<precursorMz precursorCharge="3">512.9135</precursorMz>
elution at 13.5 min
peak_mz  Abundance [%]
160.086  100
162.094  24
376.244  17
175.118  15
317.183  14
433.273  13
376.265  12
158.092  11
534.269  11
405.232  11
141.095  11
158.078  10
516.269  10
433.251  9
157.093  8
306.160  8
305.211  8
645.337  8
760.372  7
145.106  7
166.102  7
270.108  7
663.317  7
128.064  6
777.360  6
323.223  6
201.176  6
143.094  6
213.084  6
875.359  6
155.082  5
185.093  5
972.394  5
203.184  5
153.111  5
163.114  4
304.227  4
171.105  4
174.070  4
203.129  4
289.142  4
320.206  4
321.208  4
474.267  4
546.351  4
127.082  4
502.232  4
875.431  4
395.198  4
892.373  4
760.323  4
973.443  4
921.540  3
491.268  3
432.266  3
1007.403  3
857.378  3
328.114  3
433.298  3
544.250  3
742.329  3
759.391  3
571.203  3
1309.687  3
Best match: [iTRAQ8plex]-AGPDDNEEVMR (high)
PTMs: an iTRAQ 8-plex tag on the N-terminus | Calculated monoisotopic mass: 1535.7193 Da | Precursor error: -0.4 ppm | Share of listed intensity explained: 30% | Taxon: Mus musculus | Neutral mass: 1535.719 Da | Order not fixed by the main ion series: none
Peak labels:
m/z 158.09: y1-NH3+
m/z 175.12: y1+
m/z 270.11: int. GPD
m/z 305.21: intact tag
m/z 306.16: y2+
m/z 328.11: int. PDD
m/z 376.24: b1+
m/z 405.23: y3+
m/z 433.27: b2+
m/z 516.27: y4-H2O+
m/z 534.27: y4+
m/z 663.32: y5+
m/z 760.32: y6-NH3+
m/z 760.37: b5+
m/z 777.36: y6+
m/z 857.38: b6-NH3+
m/z 875.36: y7-NH3+
m/z 892.37: y7+
m/z 1007.40: y8+

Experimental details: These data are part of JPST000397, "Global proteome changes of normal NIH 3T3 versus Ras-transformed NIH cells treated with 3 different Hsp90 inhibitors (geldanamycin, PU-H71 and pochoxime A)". The sample material stems from Mus musculus. The sample: material: cultured fibroblast cells; time: 24 h treatment; medium: DMEM with 10% fetal bovine serum; mixed in run: normal NIH-3T3 and Ras-transformed NIH-3T3 cells treated with vehicle (DMSO), geldanamycin, PU-H71 or pochoxime A. The protein sample was treated with trypsin for digestion. Acquired on TripleTOF 5600.